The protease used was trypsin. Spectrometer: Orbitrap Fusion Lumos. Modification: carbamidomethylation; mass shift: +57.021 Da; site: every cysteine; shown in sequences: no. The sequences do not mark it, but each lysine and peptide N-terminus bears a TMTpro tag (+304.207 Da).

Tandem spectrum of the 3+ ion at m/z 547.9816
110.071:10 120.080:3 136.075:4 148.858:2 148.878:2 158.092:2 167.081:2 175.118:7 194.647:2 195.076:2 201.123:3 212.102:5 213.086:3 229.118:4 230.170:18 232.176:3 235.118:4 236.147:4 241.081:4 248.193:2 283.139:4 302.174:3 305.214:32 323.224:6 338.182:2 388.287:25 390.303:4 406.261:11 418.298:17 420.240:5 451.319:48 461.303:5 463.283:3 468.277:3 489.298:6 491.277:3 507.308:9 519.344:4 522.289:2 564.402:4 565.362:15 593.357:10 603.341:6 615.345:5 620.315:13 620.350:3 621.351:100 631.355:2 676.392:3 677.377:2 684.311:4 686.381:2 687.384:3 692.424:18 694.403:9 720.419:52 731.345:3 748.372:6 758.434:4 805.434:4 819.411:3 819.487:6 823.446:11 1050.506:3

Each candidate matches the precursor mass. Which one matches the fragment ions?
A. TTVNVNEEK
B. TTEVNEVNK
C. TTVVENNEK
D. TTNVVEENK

The answer is D.

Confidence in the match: 0.99
Marked peaks:
201.123,int VE-CO
229.118,int VE
305.214,cleaved tag
406.261,b1
451.319,y1
489.298,b2-H2O
507.308,b2
565.362,y2
593.357,a3
603.341,b3-H2O
621.351,b3
676.392,y3-H2O
677.377,y3-NH3
692.424,a4
694.403,y3
720.419,b4
805.434,y4-H2O
819.487,b5
823.446,y4